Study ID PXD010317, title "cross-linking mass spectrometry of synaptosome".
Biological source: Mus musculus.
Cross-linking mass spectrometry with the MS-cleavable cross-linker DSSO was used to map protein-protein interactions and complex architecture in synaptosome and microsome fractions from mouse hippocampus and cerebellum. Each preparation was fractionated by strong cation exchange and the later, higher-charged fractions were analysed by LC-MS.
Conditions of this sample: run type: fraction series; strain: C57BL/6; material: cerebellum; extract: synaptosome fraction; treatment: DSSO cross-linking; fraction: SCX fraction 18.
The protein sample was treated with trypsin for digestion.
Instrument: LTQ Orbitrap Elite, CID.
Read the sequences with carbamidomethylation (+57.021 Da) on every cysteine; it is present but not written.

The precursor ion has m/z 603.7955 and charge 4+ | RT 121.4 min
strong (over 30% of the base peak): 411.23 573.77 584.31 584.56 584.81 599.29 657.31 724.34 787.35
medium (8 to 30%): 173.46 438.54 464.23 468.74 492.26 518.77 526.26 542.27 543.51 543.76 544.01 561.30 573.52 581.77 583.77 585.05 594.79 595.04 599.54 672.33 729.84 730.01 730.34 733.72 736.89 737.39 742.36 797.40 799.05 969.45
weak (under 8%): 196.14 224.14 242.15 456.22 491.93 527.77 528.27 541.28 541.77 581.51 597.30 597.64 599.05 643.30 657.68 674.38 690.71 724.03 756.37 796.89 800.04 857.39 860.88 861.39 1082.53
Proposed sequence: QLPFRGDDGIFDDN[Deamidated]FIEERK 0.98
Elemental formula: C107H158N28O36 | Monoisotopic mass: 2411.1394 Da | Backbone bonds with an ion: 10 of 19
Fragment matches:
ion	m/z
b2-H2O	224.14
b2	242.15
y6++	411.23
y10+++	438.54
b8-H2O++	456.22
y7++	468.74
y8++	526.26
b10-H2O++	541.28
b10-NH3++	541.77
b10-NH3++ isotope	542.27
y18++++	543.51
y18++++ isotope	543.76
y18++++ 2nd isotope	544.01
y4	561.30
y9++	583.77
precursor-H2O++++	599.29
precursor-NH3++++	599.54
y10++	657.31
b12-H2O++	672.33
y5	674.38
y18+++	724.34
b13-H2O++	729.84
b13-H2O++ isotope	730.34
y12++	742.36
b14-H2O++	787.35
b7-NH3	797.40
y14++	857.39
b15-H2O++	860.88
b15-H2O++ isotope	861.39
b9-NH3	969.45
b10-NH3	1082.53